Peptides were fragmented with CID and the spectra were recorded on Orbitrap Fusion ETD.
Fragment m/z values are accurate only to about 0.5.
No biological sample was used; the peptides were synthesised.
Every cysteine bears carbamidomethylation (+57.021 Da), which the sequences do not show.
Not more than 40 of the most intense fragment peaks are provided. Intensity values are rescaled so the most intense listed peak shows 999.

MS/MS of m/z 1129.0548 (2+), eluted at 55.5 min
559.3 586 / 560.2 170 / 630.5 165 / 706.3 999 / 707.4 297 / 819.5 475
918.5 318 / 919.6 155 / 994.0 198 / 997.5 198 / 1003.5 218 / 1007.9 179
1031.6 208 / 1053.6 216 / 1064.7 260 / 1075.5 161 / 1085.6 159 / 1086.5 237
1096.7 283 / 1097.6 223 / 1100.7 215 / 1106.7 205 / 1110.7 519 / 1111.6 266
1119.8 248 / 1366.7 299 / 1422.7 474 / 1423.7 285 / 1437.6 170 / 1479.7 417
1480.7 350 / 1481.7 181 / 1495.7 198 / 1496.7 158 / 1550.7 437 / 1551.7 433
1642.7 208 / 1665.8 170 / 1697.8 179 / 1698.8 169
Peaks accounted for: y_6 at 630.5; y_9 +MEI at 1003.5; y_12 +SEM(+15.99) at 1366.7; y_13 +E at 1495.7; y_14 +M(+15.99) at 1642.7; y_18²⁺ at 1007.9; y_19²⁺ +I at 1064.7; precursor-H2O²⁺ at 1119.8; y_13 iso1 at 1496.7
Proposed peptide: EIASTLM(+15.99)ESEM(+15.99)MEILSVLAK
Conf.: 0.85
Elemental formula: C95H165N21O35S3; Theoretical neutral mass: 2256.0939 Da; Error: +0.5 ppm; Bond coverage: 7 of 19; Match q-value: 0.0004; Precursor neutral mass: 2256.095 Da; Order taken from the database: A3-L6, S9-M11, M12-I14, L15-K20